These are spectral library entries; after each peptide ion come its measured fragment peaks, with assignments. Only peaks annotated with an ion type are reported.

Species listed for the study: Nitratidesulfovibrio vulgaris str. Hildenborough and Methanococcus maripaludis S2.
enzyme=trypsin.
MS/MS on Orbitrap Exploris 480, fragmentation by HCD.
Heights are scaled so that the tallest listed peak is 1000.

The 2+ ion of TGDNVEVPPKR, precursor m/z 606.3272
159.077/52 b2
175.120/123 y1
230.079/28 internal-DN
274.104/62 b3
323.210/46 internal-PPK
343.165/31 internal-NVE
371.118/51 b4-NH3
388.143/140 b4
400.269/47 y3
459.218/122 a5
469.776/62 y8++
470.190/134 b5-NH3
480.291/50 y4-NH3
487.216/160 b5
497.322/1000 y4
527.284/43 y9++
555.794/43 y10++
596.391/299 y5
597.815/121 precursor-NH3++
598.246/37 b6-H2O
599.233/71 b6-NH3
616.261/97 b6
707.419/46 y6-H2O
715.330/47 b7
725.434/722 y6
824.501/132 y7
938.543/66 y8
Chance of being right: 99%

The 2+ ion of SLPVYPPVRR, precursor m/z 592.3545
136.076/51 Y immonium
173.129/181 a2
175.120/134 y1
201.124/97 b2
298.177/75 b3
312.702/108 y5++
360.194/68 internal-PVY
394.234/79 y6++
397.245/44 b4
483.783/77 y8-NH3++
492.295/1000 y8++
607.370/119 y5-NH3
624.397/350 y5
770.437/68 y6-NH3
787.462/105 y6
886.531/44 y7
983.584/110 y8
Chance of being right: 99%

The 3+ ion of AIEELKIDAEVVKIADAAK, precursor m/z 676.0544
102.055/94 E immonium
129.103/1000 y1-H2O
130.087/210 y1-NH3
147.113/318 y1
157.134/906 a2
185.129/413 b2
218.152/94 y2
228.172/74 internal-VK
242.187/104 internal-LK
243.135/63 internal-IE
259.093/157 internal-EE
289.188/282 y3
314.172/149 b3
358.719/123 y7++
372.179/104 internal-IEE
404.217/84 y4
408.254/105 y8++
428.253/74 internal-KIDA
443.214/227 b4
457.789/89 y9++
475.252/203 y5
556.299/96 b5
557.826/132 y11++
570.330/92 y6-H2O
588.337/485 y6
614.680/221 y17+++
615.015/282 y17+++ 13C
652.377/147 y18+++
670.386/85 precursor-NH3+++
671.886/218 y13++
716.434/484 y7
735.931/378 y14++
792.471/243 y15++
815.503/328 y8
848.484/74 y16-NH3++
856.998/159 y16++
912.515/217 b8
914.572/128 y9
921.519/466 y17++
983.554/86 b9
1043.623/82 y10
1112.587/259 b10
1211.662/168 b11
1229.671/190 y12
1310.726/121 b12
1342.762/113 y13
Chance of being right: 99%

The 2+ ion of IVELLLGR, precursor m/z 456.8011
175.119/32 y1
185.165/473 a2
201.124/17 internal-VE-CO
213.161/193 b2
215.114/10 y2-NH3
215.140/12 internal-EL-CO
227.176/12 internal-LL
229.119/37 internal-VE
232.141/57 y2
243.135/21 internal-EL
328.199/25 y3-NH3
338.207/11 internal-ELL-H2O
342.204/90 b3
345.226/102 y3
356.219/26 internal-ELL
571.395/267 y5
682.428/70 y6-H2O
700.438/1000 y6
799.507/247 y7
Chance of being right: 99%